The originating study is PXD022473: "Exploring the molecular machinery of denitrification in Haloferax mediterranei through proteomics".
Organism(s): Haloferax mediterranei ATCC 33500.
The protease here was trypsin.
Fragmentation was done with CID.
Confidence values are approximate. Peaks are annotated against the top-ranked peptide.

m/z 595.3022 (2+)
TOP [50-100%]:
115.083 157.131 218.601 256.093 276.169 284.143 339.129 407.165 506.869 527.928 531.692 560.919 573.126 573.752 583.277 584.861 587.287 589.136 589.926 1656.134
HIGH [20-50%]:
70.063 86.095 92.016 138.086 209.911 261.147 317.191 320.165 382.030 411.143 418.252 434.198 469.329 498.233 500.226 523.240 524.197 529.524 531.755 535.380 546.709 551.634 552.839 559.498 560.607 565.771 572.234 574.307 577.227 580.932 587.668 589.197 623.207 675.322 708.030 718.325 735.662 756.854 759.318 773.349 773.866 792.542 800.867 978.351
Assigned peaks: 675.322 -> y5; 773.349 -> b6; 70.063 -> imm(P); 86.095 -> imm(L/I)
Best candidate: RNPFEEIER
Probability correct: 90%
Modifications: none; Molecular formula: C51H80N16O17; Calculated monoisotopic mass: 1188.5887 Da; Error: +0.9 ppm; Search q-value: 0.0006; Source protein: Heat-shock protein Hsp20 (hsp20, I3R9S2); Position in protein: 4-12; Precursor neutral mass: 1188.590 Da; Residues the ladder does not order: R1-F4, I7-R9